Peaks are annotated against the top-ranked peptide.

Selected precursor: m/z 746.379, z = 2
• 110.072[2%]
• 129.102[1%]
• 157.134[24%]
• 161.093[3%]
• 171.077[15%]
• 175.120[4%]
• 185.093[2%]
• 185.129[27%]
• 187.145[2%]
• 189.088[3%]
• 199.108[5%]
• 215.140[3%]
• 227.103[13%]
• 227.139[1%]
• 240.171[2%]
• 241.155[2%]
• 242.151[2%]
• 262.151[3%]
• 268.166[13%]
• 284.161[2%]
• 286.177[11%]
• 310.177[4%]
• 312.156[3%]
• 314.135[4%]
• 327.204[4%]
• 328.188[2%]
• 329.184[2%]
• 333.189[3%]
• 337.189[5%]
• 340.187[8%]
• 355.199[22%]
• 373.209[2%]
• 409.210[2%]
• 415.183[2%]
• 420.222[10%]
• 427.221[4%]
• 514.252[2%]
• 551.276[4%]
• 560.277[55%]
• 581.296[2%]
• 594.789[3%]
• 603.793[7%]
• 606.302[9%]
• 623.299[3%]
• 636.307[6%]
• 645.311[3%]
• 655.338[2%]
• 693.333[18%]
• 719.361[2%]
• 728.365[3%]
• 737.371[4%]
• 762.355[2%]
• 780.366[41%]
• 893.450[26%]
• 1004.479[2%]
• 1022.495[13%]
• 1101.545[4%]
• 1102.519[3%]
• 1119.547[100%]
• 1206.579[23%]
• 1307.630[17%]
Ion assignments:
- y_10, 1119.547
- y_10 2+, 560.277
- y_7, 780.366
- b_2, 185.129
- y_8, 893.450
- a_2, 157.134
- y_11, 1206.579
- b_4-H2O, 355.199
- y_6, 693.333
- y_12, 1307.630
- int(TS-H2O), 171.077
- int(PE), 227.103
- b_3-H2O, 268.166
- y_9, 1022.495
- b_3, 286.177
- y_4, 420.222
- y_5, 606.302
- int(PEL), 340.187
- y_11 2+, 603.793
- int(PE-CO), 199.108
- precursor-H2O 2+, 737.371
- int(SPE), 314.135
- y_10-H2O, 1101.545
- y_10-H2O 2+, 551.276
- int(SPEL), 427.221
- y_1, 175.120
- int(TS), 189.088
- int(LT), 215.140
- y_3, 333.189
- y_10-NH3, 1102.519
- y_2, 262.151
- y_12-H2O 2+, 645.311
- int(TS-CO), 161.093
- y_11-H2O 2+, 594.789
- b_4, 373.209
- int(SP), 185.093
- y_9-H2O, 1004.479
- b_6-H2O, 581.296
- y_7-H2O, 762.355
- int(PELSS), 514.252
- int(TSPE), 415.183
- int(LT-CO), 187.145
Assignment: ALTSPELSSWSASR [very high, 99%]
Modifications: none
Monoisotopic mass: 1490.7365 Da
Matched intensity: 91%
Bond coverage: 12 of 13
From protein: Lysine-specific demethylase 4B (KDM4B, O94953)
Location: 349-362
Organism: Homo sapiens
Residues whose order the peaks leave open: A1-L2

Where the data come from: The specimen is from Homo sapiens. Which fragmentation method? HCD.